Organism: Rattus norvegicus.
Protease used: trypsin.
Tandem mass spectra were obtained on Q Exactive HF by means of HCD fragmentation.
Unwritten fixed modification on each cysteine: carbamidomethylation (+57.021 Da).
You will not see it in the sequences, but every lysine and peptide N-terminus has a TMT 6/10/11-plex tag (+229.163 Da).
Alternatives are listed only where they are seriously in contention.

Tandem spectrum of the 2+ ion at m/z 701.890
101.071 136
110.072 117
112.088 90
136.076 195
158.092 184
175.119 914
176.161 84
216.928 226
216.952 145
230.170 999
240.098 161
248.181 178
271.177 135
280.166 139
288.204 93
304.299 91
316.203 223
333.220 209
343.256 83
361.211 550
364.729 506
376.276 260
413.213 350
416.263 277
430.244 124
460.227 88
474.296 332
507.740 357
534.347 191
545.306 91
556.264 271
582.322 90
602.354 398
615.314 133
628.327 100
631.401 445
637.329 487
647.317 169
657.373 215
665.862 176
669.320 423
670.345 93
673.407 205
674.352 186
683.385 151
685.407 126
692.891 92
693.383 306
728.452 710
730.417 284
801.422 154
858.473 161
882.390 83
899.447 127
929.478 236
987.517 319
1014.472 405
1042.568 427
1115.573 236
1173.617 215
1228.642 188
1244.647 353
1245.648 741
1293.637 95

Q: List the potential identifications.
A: {"MLQQQEQLR": 0.99}

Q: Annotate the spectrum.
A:
175.12,y1
288.20,y2
416.26,y3
545.31,y4
801.42,y6
929.48,y7
1042.57,y8
361.21,b1
474.30,b2
602.35,b3
730.42,b4
858.47,b5
987.52,b6
1115.57,b7
158.09,y1-NH3
271.18,y2-NH3
333.22,a1
692.89,p-H2O++
693.38,p-NH3++
101.07,Imm-Q
112.09,Imm-R-NH3
230.17,tag ion

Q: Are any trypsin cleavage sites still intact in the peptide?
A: No.

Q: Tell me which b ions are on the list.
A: b1, b2, b3, b4, b5, b6 and b7.

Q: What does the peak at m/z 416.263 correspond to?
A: m/z 416.263 corresponds to y3, i.e. the last 3 residues (QLR), charge 1+.